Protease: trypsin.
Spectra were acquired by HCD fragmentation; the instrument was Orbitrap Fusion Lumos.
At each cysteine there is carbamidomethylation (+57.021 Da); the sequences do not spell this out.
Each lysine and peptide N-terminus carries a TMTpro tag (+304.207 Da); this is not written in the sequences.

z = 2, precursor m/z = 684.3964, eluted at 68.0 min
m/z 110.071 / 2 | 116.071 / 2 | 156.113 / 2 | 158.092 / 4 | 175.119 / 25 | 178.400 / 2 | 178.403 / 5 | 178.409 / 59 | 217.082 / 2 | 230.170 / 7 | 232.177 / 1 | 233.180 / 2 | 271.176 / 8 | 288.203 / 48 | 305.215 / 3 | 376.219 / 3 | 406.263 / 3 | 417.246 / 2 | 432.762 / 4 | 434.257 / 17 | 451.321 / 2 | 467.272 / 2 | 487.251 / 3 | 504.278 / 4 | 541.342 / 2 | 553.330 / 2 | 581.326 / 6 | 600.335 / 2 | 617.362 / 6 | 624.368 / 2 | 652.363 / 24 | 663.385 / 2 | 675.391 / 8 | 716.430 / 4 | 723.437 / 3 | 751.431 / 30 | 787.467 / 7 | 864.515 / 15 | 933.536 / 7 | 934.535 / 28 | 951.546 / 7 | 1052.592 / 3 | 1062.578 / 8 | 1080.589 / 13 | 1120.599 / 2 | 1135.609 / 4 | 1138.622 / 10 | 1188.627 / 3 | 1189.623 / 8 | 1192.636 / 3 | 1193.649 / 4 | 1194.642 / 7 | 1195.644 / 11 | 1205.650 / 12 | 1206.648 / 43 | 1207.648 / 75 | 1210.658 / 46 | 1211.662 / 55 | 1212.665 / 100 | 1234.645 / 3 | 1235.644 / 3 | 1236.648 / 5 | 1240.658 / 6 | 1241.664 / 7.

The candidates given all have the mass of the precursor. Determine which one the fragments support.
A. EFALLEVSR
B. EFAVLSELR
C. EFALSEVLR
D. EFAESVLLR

EFAVLSELR (B). Counting the matched b and y ions gives 7 for A, 15 for B, 9 for C and 9 for D.

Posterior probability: 99%
Labelled peaks: 175.119 (y1 +R) | 288.203 (y2 +L) | 417.246 (y3 +E) | 504.278 (y4 +S) | 617.362 (y5 +L) | 716.430 (y6 +V) | 787.467 (y7 +A) | 934.535 (y8 +F) | 434.257 (b1 +E) | 581.326 (b2 +F) | 652.363 (b3 +A) | 751.431 (b4 +V) | 864.515 (b5 +L) | 951.546 (b6 +S) | 1080.589 (b7 +E) | 158.092 (y1-NH3) | 271.176 (y2-NH3) | 487.251 (y4-NH3) | 600.335 (y5-NH3) | 933.536 (b6-H2O) | 1062.578 (b7-H2O) | 406.263 (a1) | 553.330 (a2) | 624.368 (a3) | 723.437 (a4) | 1052.592 (a7) | 675.391 (prec-H2O 2+) | 305.215 (intact tag)